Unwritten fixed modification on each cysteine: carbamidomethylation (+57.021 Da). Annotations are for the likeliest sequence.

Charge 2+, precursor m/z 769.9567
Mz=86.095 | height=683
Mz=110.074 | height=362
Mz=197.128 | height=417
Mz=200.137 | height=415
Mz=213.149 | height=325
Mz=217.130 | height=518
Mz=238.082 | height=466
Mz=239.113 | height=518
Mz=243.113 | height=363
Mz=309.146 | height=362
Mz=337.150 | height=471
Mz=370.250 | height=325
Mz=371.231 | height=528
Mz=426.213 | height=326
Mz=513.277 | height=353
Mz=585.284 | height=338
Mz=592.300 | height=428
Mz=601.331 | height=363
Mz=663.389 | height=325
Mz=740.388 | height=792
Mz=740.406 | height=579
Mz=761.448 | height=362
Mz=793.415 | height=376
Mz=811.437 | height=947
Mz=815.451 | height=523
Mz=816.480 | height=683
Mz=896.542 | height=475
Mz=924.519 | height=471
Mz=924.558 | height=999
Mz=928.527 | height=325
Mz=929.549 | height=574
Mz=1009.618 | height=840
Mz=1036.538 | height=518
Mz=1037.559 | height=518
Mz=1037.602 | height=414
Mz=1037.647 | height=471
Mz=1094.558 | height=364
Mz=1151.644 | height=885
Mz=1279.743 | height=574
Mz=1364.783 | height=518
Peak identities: 86.095 L/I immonium | 370.250 a3 | 740.406 b6 | 811.437 b7 | 924.519 b8 | 1037.602 b9 | 1151.644 b10
Plausible peptides:
1. LRQNLDALLNQLK (high)
Chemical formula: C67H119N21O20
Monoisotopic mass: 1537.8940 Da
Intensity explained: 21%
Bonds covered: 5 of 12
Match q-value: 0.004
From protein: Cytoplasmic dynein 1 heavy chain 1 (DYNC1H1, Q14204)
Residues: 1359-1371
Organism: Homo sapiens
Observed mass: 1537.899 Da

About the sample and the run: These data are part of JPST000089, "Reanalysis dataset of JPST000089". The sample material stems from Homo sapiens. Recorded for this sample: strain: TIG-120; material: dermal fibroblast cells. The enzyme used for digestion was trypsin. The instrument was TripleTOF 5600.